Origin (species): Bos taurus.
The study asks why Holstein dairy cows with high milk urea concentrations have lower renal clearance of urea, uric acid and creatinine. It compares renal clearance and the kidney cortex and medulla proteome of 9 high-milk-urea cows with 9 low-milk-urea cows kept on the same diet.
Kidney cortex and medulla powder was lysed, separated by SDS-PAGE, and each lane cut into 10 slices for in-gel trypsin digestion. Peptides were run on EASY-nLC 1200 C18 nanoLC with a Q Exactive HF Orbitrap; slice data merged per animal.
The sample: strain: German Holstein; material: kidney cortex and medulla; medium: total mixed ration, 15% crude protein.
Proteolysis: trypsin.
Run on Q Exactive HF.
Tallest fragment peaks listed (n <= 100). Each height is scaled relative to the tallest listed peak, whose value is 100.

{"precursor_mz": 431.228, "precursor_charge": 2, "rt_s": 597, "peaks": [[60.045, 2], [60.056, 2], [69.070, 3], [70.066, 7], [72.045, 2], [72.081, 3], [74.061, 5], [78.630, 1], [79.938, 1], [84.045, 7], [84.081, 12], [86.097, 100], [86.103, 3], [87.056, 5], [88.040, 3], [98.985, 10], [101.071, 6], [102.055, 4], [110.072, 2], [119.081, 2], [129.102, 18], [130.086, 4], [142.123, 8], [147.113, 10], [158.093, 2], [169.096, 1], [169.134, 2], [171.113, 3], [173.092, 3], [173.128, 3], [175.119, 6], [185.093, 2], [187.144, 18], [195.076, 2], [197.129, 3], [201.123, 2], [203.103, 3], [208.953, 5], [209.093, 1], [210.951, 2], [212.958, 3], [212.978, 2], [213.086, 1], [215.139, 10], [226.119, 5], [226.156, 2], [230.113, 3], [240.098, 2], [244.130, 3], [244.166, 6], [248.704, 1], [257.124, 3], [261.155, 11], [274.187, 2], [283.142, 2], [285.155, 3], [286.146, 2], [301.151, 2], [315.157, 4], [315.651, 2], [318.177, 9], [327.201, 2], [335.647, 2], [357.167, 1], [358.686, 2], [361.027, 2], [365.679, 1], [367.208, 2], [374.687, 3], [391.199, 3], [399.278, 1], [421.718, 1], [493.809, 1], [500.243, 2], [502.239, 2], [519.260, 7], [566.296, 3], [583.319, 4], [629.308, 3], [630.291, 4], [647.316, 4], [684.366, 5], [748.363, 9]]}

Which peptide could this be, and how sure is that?
ITQQM[+15.9949]PK 0.99

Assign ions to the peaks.
imm(P) = 70.07, imm(T) = 74.06, imm(Q-NH3) = 84.05, imm(K-NH3) = 84.08, imm(L/I) = 86.10, imm(Q) = 101.07, y1-H2O = 129.10, y1-NH3 = 130.09, y1 = 147.11, a2 = 187.14, b2-H2O = 197.13, b2 = 215.14, y2-H2O = 226.16, internal TQ = 230.11, y2 = 244.17, internal QQ = 257.12, y5-NH3^2 = 315.65, y3-CH4SO = 327.20, y6-H2O^2 = 365.68, y6^2 = 374.69, y3 = 391.20, y4-NH3 = 502.24, y4 = 519.26, y5-CH4SO = 583.32, y5-NH3 = 630.29, y5 = 647.32, y6-CH4SO = 684.37, y6 = 748.36

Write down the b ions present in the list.
b2.